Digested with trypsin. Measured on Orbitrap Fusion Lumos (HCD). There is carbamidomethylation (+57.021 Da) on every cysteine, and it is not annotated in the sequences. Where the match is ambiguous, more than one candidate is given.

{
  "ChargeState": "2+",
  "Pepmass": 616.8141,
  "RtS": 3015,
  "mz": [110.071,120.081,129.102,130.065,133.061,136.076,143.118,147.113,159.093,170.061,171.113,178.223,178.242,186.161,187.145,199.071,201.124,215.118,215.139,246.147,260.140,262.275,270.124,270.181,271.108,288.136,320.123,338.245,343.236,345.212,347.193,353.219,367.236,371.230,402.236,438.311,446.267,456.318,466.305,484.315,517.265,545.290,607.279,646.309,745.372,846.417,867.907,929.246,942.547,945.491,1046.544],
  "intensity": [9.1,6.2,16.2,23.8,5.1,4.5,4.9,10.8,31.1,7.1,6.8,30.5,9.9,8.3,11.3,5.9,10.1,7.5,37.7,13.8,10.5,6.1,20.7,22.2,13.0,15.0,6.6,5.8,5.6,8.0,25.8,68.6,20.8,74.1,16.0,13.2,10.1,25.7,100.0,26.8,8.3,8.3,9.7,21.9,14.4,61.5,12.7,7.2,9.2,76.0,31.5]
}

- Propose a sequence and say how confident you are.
  #1 WTVTVEDGPTK - secure, 99%

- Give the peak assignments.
  - y1, 147.113
- y3, 345.212
- y4, 402.236
- y5, 517.265
- y6, 646.309
- y7, 745.372
- y8, 846.417
- y9, 945.491
- y10, 1046.544
- b2, 288.136
- y1-H2O, 129.102
- b2-H2O, 270.124
- a2, 260.140
- W immonium, 159.093

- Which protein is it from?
  Coagulation factor VIII (F8, Q06194), residues 532 to 542.

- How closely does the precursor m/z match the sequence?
  Calculated m/z: 616.8115; error: +4.2 ppm.